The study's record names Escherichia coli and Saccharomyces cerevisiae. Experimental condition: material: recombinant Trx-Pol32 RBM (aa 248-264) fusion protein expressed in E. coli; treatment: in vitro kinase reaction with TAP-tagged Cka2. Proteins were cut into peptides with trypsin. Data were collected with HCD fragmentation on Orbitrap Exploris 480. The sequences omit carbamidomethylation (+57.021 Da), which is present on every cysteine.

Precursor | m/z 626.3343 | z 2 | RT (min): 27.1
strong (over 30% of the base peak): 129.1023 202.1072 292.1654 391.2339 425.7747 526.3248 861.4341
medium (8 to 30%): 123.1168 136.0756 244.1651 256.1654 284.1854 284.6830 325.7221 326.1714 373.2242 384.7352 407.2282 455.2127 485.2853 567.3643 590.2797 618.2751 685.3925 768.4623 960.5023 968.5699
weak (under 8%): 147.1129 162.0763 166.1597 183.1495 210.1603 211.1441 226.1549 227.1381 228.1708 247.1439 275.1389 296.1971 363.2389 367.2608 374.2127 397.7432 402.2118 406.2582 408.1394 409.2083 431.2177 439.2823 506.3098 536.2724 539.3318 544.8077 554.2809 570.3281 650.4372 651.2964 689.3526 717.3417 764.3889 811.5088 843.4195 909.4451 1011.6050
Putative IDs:
1. YKVPLDEYPK | confident
Monoisotopic mass: 1250.6547 Da; Explained intensity: 46%; Bonds covered: 9 of 9; Source protein: Alpha-galactosidase (melA, P06720); Stretches of unproven order: none
Fragment matches:
* 129.10 = y1-H2O
* 136.08 = imm(Y)
* 147.11 = y1
* 226.15 = y2-H2O
* 227.14 = y2-NH3
* 244.17 = y2
* 275.14 = b2-NH3
* 292.17 = b2
* 326.17 = internal PLD
* 363.24 = a3
* 373.22 = b3-H2O
* 391.23 = b3
* 407.23 = y3
* 408.14 = internal DEY
* 431.22 = y7^2
* 455.21 = internal PLDE
* 536.27 = y4
* 544.81 = y9^2
* 618.28 = internal PLDEY
* 651.30 = y5
* 764.39 = y6
* 843.42 = y7-H2O
* 861.43 = y7
* 960.50 = y8